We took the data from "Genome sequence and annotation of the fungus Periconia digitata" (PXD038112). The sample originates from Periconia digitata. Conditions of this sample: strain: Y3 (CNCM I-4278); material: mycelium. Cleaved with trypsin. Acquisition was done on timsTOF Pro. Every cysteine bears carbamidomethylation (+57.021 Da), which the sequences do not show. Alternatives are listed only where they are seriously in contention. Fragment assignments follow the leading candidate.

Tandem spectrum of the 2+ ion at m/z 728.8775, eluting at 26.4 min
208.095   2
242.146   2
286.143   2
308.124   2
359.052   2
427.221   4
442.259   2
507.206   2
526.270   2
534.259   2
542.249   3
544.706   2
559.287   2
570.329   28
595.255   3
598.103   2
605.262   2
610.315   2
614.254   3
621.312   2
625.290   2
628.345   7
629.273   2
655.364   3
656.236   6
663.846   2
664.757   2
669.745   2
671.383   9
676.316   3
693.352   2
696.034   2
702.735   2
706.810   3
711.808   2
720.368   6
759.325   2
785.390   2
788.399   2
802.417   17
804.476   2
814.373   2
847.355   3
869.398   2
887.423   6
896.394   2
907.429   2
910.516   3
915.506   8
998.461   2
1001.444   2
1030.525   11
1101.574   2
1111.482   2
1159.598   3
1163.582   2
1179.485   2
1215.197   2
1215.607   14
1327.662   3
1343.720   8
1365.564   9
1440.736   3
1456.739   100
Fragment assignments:
242.146 → b2
427.221 → b5
542.249 → b6
570.329 → y5
671.383 → y6
720.368 → precursor-NH3++
785.390 → y7-NH3
802.417 → y7
869.398 → b9-H2O
887.423 → b9
915.506 → y8
1030.525 → y9
1101.574 → y10
1215.607 → y12
1456.739 → precursor
Putative IDs: {"LQGGADLMTPGLQR": "99%"}
Modified residues: none | Theoretical neutral mass: 1455.7504 Da | Mass error: -6.8 ppm | Intensity explained: 63% | Source protein: SUI1 domain-containing protein (PDIGIT_LOCUS6971, A0A9W4XJ72) | Taxon: Periconia digitata | Observed mass: 1455.740 Da | Stretches of unproven order: L1-Q2, P10-R14